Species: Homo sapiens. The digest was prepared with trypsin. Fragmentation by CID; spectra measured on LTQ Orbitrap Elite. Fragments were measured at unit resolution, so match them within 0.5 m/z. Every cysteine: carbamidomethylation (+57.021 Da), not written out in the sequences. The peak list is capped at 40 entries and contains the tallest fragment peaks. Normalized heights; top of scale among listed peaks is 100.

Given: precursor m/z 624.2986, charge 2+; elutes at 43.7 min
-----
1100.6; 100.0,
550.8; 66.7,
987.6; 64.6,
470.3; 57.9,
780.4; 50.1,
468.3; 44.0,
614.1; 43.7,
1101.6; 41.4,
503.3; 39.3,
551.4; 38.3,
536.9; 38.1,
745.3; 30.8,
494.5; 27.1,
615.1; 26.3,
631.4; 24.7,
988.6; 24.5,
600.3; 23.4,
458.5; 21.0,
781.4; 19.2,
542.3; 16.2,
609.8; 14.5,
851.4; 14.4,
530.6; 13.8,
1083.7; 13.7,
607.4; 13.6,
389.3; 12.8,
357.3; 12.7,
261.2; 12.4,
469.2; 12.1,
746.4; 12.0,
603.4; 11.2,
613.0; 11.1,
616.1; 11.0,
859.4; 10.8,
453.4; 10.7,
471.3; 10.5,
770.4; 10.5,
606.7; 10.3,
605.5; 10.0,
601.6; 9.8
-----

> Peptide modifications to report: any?
No.

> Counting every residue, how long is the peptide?
It has 11 residues.

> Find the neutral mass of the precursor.
Mass (neutral) 1246.583 Da, computed as (m/z − 1.00728) × 2.

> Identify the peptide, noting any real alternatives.
LAPDAYNNQIE
Confidence: 99%
Next best: none

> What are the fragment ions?
y2	261.2
y3	389.3
b5	468.3
b5 M+1	469.2
y4	503.3
y5-NH3	600.3
a6	603.4
b6	631.4
b7	745.3
b7 M+1	746.4
y6	780.4
y6 M+1	781.4
y7	851.4
b8	859.4
b9	987.6
b9 M+1	988.6
b10	1100.6
b10 M+1	1101.6

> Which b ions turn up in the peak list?
b5, b6, b7, b8, b9 and b10.